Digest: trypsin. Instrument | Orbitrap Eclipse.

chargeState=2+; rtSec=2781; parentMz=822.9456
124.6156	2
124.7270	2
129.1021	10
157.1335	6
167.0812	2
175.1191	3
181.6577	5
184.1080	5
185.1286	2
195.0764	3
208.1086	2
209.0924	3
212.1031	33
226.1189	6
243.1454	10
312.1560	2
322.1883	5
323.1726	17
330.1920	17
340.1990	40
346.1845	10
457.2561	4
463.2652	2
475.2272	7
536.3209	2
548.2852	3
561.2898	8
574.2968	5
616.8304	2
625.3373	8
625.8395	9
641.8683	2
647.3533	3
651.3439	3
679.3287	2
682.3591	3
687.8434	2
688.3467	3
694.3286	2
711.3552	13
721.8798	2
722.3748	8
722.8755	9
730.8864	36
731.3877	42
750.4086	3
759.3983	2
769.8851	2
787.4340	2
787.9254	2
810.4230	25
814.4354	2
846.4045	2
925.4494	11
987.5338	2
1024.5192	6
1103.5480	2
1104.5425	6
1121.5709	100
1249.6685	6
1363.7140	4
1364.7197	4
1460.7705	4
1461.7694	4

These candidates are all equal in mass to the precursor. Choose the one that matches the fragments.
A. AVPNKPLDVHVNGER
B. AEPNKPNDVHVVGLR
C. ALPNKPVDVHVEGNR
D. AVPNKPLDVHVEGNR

C = ALPNKPVDVHVEGNR. The number of matched b and y ions is 7 for A, 2 for B, 18 for C and 8 for D.

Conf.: 0.99
Marked peaks: y10 (1121.57) | y13 2+ isotope (731.39) | internal PNK (340.20) | y13 2+ (730.89) | internal PN (212.10) | y7 (810.42) | y6 (711.36) | y8 (925.45) | internal NK (243.15) | y3 (346.18) | y11 2+ isotope (625.84) | y13-NH3 2+ isotope (722.88) | y11 2+ (625.34) | y13-NH3 2+ (722.37) | y10 2+ (561.29) | y4 (475.23) | y10-NH3 (1104.54) | a2 (157.13) | y9 (1024.52) | y11 (1249.67) | y5 (574.30) | internal PN-CO (184.11) | y12 isotope (1364.72) | y13 isotope (1461.77) | y12 (1363.71) | y13 (1460.77) | internal PNKPVD (651.34) | y1 (175.12) | y12 2+ (682.36) | internal PVDVHV (647.35) | internal PVDVH (548.29) | prec-NH3 2+ (814.44) | internal PVD (312.16) | b2 (185.13) | y13-H2O 2+ (721.88) | y6-NH3 (694.33) | internal PNKPV (536.32) | y14 2+ (787.43) | y11-NH3 2+ (616.83)